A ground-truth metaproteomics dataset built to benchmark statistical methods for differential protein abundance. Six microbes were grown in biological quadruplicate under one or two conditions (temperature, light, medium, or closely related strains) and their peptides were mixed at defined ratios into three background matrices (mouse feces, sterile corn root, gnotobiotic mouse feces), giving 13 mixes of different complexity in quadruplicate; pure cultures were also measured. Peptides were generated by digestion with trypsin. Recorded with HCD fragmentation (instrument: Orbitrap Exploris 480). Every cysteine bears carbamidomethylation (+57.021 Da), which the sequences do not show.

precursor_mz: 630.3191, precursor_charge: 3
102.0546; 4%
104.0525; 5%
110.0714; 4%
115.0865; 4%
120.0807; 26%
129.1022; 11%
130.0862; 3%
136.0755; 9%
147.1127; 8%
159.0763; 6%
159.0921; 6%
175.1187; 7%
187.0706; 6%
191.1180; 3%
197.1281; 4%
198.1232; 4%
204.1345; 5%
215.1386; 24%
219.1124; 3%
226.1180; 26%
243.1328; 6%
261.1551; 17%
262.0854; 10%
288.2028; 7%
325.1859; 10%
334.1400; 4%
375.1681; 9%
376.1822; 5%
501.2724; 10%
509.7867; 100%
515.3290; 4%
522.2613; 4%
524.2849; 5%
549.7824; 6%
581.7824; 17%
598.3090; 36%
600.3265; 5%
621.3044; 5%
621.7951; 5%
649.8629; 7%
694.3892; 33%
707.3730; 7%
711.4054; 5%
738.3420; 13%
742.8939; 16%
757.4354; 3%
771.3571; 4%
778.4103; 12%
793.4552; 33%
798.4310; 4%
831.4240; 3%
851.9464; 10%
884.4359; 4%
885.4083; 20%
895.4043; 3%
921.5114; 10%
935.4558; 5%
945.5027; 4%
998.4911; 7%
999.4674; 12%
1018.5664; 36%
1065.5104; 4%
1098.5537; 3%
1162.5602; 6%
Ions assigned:
175.1187  y1 +R
288.2028  y2 +L
515.3290  y5 +IGG
600.3265  y12(2+)
649.8629  y13(2+) +V
707.3730  y14(2+) +D
742.8939  y15(2+) +A
778.4103  y16(2+) +A
851.9464  y17(2+) +F
187.0706  b2 +GE
334.1400  b3 +F
159.0763  a2
102.0546  Imm-E
120.0807  Imm-F
Peptide matches: {"GEFAADVGDRADAVIGGLR": "99%"}
Molecular formula: C80H129N25O28; Theoretical neutral mass: 1887.9439 Da; Bond coverage: 9 of 18; Residues whose order the peaks leave open: G1-E2, G8-V14, I15-G17
Probable co-eluting peptide: EIPQVGLTTFR, charge 2, m/z 630.85; its peaks: b2 243.1328, y4 524.2849, y6 694.3892, y7 793.4552, y8 921.5114, y9 1018.5664